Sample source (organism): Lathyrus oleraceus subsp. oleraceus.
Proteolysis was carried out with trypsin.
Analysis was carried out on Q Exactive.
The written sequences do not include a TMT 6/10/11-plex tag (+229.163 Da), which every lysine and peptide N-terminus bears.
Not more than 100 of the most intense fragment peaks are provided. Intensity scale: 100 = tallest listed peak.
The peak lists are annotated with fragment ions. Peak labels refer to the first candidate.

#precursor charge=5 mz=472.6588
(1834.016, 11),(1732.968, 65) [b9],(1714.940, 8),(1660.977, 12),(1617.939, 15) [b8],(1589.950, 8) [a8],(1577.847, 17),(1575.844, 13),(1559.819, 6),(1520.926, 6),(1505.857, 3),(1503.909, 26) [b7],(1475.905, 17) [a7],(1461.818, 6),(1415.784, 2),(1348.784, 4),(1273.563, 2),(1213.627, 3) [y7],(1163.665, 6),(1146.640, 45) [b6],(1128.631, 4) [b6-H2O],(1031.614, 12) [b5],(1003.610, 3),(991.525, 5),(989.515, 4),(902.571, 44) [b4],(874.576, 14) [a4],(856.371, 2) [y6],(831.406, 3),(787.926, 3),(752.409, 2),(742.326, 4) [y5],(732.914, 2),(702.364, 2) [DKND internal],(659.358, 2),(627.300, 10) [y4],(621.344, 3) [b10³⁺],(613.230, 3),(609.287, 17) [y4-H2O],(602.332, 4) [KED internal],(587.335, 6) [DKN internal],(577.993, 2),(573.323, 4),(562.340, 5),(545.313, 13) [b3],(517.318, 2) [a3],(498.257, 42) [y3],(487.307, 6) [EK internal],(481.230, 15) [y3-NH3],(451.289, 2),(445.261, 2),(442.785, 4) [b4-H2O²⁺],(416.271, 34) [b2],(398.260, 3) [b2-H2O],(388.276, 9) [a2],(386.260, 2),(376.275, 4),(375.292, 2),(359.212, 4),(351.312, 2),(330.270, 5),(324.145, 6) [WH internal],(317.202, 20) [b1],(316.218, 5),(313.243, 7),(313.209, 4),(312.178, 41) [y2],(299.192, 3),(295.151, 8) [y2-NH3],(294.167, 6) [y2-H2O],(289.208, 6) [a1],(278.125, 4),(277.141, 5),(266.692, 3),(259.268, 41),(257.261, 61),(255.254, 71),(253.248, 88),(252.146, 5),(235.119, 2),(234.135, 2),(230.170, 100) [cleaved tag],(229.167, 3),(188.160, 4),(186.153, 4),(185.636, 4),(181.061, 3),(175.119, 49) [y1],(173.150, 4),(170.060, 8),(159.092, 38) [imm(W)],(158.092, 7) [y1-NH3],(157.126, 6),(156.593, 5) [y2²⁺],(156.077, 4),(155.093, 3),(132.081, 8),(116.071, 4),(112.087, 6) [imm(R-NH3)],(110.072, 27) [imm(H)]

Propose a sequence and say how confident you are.
#1 SVEKEDKNDEWHR [99%]